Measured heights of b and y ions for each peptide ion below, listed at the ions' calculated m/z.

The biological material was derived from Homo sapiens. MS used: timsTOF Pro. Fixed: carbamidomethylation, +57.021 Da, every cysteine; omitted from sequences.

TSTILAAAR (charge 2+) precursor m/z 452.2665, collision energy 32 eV
388.230	64	y4
403.219	100	b4
501.314	99	y5
614.398	47	y6
715.446	76	y7
802.478	67	y8

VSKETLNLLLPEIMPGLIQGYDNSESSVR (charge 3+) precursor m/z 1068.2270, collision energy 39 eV
621.273	41	y11^2
725.929	27	b13^2
734.357	48	y13^2
772.420	19	b7
811.394	100	y15^2
868.487	5	b16^2
876.915	28	y16^2
893.396	33	y8
933.457	47	y17^2
981.571	29	b18^2
998.588	41	b9
1045.600	43	b19^2
1046.504	34	y19^2
1056.459	43	y9
1103.046	44	y20^2
1111.672	53	b10
1113.481	28	y10
1155.643	30	b21^2
1241.539	26	y11
1270.177	21	b23^2
1467.707	19	y13
1581.892	18	b14
1621.782	5	y15

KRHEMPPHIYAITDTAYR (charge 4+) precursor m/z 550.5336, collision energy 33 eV
338.182	50	y2
390.203	94	b6^2
422.262	36	b3
507.259	100	b8^2
510.267	89	y4
551.305	50	b4
563.801	69	b9^2
625.294	67	y5
645.332	63	b10^2
680.851	85	b11^2
682.345	28	b5
726.342	92	y6
839.426	26	y7
876.451	57	b7

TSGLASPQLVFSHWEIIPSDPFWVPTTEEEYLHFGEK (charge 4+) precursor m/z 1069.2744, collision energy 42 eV
246.108	56	b3
359.193	69	b4
430.230	46	b5
480.245	69	y4
517.262	77	b6
614.314	43	b7
617.304	32	y5
691.317	64	y11^2
730.388	63	y6
742.373	34	b8
790.367	72	y13^2
820.907	100	b15^2
839.902	31	y14^2
893.452	58	y7
932.941	71	y15^2
933.991	66	b17^2
1022.494	40	y8
1055.002	74	y17^2
1083.547	80	b20^2
1132.073	71	b21^2
1151.537	68	y9
1204.558	96	y20^2
1298.647	68	b23^2
1348.181	44	b24^2

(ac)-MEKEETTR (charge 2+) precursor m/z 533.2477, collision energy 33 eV
377.214	76	y3
506.257	100	y4
635.299	86	y5
689.281	42	b5
763.394	76	y6
892.437	73	y7

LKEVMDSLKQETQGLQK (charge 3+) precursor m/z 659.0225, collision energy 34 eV
371.229	43	b3
388.255	30	y3
445.277	100	y4
466.246	32	y8^2
573.336	41	y5
674.383	34	y6
687.865	26	y12^2
716.365	27	b6
753.385	45	y13^2
794.406	28	b14^2
802.919	23	y14^2
803.397	32	b7
803.426	73	y7
867.441	43	y15^2
916.481	44	b8
931.484	24	y8
931.488	36	y16^2
1059.579	37	y9
1259.695	25	y11

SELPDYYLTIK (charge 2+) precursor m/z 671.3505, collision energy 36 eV
217.082	100	b2
474.329	72	y4
637.392	95	y5
800.455	80	y6
915.482	66	y7
1012.535	54	y8

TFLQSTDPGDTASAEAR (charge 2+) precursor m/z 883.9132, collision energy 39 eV
362.207	46	b3
490.266	99	b4
577.298	100	b5
604.305	39	y6
678.346	18	b6
705.353	19	y7
793.373	55	b7
877.401	54	y9
974.454	54	y10
1089.481	42	y11
1190.528	33	y12
1277.560	71	y13
1518.703	21	y15

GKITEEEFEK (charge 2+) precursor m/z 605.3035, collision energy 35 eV
299.208	58	b3
423.224	100	y3
529.298	77	b5
552.266	56	y4
681.309	16	y5
787.383	52	b7
810.352	72	y6
911.399	55	y7
1024.483	50	y8

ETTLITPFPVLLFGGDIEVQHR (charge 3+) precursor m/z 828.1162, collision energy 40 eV
312.178	60	y2
332.145	50	b3
440.236	31	y3
445.229	40	b4
539.305	42	y4
558.313	31	b5
579.289	78	y10^2
659.361	45	b6
668.347	22	y5
781.432	26	y6
790.433	64	y14^2
863.967	31	y15^2
903.482	18	b8
912.494	42	y16^2
953.480	32	y8
963.018	37	y17^2
1010.501	11	y9
1019.560	50	y18^2
1076.102	49	y19^2
1157.570	100	y10
1270.654	21	y11

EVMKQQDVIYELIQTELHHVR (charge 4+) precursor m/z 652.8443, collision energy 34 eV
360.159	7	b3
479.737	88	b8^2
488.254	32	b4
623.357	99	y10^2
687.878	33	y11^2
790.432	57	y6
825.952	60	y13^2
859.398	69	b7
891.480	43	y7
932.999	100	y15^2
958.466	35	b8

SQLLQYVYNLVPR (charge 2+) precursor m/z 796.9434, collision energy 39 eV
272.172	52	y2
329.182	63	b3
371.240	42	y3
442.266	26	b4
484.324	45	y4
570.325	18	b5
598.367	100	y5
733.388	31	b6
761.430	68	y6
832.456	24	b7
860.499	42	y7
1023.562	53	y8
1151.621	41	y9
1222.647	25	b10
1264.705	7	y10

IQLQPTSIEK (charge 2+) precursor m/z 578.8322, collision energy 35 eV
242.150	60	b2
355.234	72	b3
389.239	31	y3
674.372	100	y6
681.393	43	b6
802.430	59	y7
881.509	52	b8
915.515	67	y8
1010.552	69	b9
1043.573	20	y9

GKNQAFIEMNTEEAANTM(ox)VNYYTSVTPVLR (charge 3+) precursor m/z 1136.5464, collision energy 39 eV
484.324	63	y4
585.372	40	y5
656.848	68	y11^2
684.440	69	y6
771.472	53	y7
872.520	40	y8
1035.583	40	y9
1105.496	62	b20^2
1133.541	100	b10
1312.690	46	y11
1411.758	32	y12